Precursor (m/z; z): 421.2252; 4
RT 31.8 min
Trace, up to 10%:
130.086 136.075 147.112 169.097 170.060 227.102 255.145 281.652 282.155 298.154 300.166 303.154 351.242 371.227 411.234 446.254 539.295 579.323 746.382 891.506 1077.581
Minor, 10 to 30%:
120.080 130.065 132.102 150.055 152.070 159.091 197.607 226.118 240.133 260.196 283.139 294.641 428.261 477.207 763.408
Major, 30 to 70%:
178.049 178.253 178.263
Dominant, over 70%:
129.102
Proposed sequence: PGPAAGPGGTRSPRAGYL
Confidence: 0.60
Labelled peaks:
- y1, 132.102
- imm Y, 136.075
- y5-NH3^2+, 281.652
- y10^2+, 539.295
- y5, 579.323
- y7-NH3, 746.382
- y7, 763.408
- y10, 1077.581

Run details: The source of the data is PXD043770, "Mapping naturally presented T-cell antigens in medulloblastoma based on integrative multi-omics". Taxon: Homo sapiens. Conditions of this sample: material: brain tumor tissue; clinical group: medulloblastoma; extract: HLA class II immunoprecipitation (Tü39 and L243). There was no protease digestion in this experiment. Tandem mass spectra were obtained on Orbitrap Fusion Lumos by means of HCD fragmentation.